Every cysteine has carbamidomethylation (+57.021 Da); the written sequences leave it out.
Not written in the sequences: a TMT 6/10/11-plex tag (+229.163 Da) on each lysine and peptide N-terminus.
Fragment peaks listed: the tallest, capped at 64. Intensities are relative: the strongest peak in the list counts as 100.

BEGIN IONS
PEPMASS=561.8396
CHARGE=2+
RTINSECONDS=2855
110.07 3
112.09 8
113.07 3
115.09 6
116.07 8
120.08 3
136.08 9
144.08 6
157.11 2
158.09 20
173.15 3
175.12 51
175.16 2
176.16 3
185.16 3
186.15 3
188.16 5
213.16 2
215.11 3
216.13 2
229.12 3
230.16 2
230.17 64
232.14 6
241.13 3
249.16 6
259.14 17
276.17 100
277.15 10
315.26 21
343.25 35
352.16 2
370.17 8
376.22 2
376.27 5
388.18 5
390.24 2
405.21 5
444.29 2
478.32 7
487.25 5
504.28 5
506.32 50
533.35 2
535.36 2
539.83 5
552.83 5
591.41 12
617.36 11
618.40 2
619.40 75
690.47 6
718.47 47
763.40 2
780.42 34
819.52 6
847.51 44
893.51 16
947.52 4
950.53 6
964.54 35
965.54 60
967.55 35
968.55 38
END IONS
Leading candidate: LYLVETR (99%)
Monoisotopic mass: 1121.6647 Da
Cleavages seen: 6 of 6
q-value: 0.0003
Measured neutral mass: 1121.665 Da
Stretches of unproven order: none
Matched peaks: 276.17 = y2+, 619.40 = b3+, 230.17 = cleaved tag, 175.12 = y1+, 506.32 = b2+, 718.47 = b4+, 847.51 = b5+, 343.25 = b1+, 780.42 = y6+, 315.26 = a1+, 158.09 = y1-NH3+, 259.14 = y2-NH3+, 591.41 = a3+, 617.36 = y5+, 277.15 = int. YL, 136.08 = Y immonium, 112.09 = R-NH3 immonium, 478.32 = a2+, 819.52 = a5+, 690.47 = a4+, 249.16 = int. YL-CO, 405.21 = y3+, 552.83 = precursor-H2O++, 487.25 = y4-NH3+, 504.28 = y4+, 388.18 = y3-NH3+, 229.12 = int. VE, 185.16 = int. LV-CO, 213.16 = int. LV, 763.40 = y6-NH3+, 376.22 = int. YLV, 157.11 = y1-H2O+

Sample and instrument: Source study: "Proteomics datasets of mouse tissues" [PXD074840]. The material is from Mus musculus. Sample details: strain: C57BL/6N; sex: male and female mixed in TMT set. Digestion was done with trypsin. Note that the data were acquired on Orbitrap Exploris 240 with HCD fragmentation.